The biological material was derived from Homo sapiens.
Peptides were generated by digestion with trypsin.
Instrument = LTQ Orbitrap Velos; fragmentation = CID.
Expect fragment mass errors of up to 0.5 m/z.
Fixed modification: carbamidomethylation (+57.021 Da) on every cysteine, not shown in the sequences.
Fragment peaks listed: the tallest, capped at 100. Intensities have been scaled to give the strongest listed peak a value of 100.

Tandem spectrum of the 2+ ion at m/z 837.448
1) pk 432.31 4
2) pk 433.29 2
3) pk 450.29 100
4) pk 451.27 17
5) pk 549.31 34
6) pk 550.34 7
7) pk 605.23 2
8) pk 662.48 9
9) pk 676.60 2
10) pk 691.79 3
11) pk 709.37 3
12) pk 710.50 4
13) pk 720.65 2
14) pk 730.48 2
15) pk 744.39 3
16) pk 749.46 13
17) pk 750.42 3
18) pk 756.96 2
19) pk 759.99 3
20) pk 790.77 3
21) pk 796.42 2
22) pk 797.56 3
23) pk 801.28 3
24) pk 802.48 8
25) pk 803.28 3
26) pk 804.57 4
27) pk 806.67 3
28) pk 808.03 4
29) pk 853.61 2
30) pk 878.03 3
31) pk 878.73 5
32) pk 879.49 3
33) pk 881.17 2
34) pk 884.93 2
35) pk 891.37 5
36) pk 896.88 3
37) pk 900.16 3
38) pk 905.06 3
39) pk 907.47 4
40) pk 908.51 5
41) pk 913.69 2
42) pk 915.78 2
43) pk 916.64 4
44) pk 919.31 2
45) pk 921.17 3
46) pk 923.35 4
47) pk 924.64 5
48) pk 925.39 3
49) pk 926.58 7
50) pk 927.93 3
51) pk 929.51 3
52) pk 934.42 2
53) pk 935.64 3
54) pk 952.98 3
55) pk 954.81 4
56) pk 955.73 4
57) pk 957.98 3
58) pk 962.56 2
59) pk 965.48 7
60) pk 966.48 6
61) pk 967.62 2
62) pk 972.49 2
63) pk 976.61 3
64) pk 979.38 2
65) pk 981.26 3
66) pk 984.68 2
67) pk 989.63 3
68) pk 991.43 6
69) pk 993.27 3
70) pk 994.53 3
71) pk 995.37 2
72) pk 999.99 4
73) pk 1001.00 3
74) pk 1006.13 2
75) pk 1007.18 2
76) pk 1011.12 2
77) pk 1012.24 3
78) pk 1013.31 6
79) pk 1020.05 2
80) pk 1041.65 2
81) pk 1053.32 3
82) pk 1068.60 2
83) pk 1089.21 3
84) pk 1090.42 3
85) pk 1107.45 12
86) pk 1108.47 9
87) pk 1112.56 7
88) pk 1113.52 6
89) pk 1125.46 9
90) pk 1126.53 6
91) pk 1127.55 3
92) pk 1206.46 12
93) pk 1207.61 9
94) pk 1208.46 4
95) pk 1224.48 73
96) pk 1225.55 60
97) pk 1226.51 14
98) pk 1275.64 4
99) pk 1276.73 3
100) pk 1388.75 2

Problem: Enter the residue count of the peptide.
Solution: 15 residues.

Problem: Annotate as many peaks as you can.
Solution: 450.29 y4 | 549.31 y5 +V | 662.48 y6 +L | 749.46 y7 +S | 965.48 y9 +SE | 1112.56 y10 +F | 1275.64 y11 +Y | 1388.75 y12 +L | 709.37 b6 | 796.42 b7 +S | 925.39 b8 +E | 1125.46 b10 +SL | 1224.48 b11 +V | 907.47 b8-H2O | 1107.45 b10-H2O | 1206.46 b11-H2O | 451.27 y4 iso1 | 550.34 y5 iso1 | 750.42 y7 iso1 | 1108.47 b10-H2O iso1 | 1113.52 y10 iso1 | 1126.53 b10 iso1 | 1207.61 b11-H2O iso1 | 1225.55 b11 iso1 | 1276.73 y11 iso1

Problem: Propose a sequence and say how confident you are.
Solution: DAVLYFSESLVPTAR[+6.0201], almost certain, 99%

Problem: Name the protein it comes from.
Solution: Stalled ribosome sensor GCN1 (GCN1, Q92616), residues 1997 to 2011.

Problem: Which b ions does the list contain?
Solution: b6, b7, b8, b10 and b11.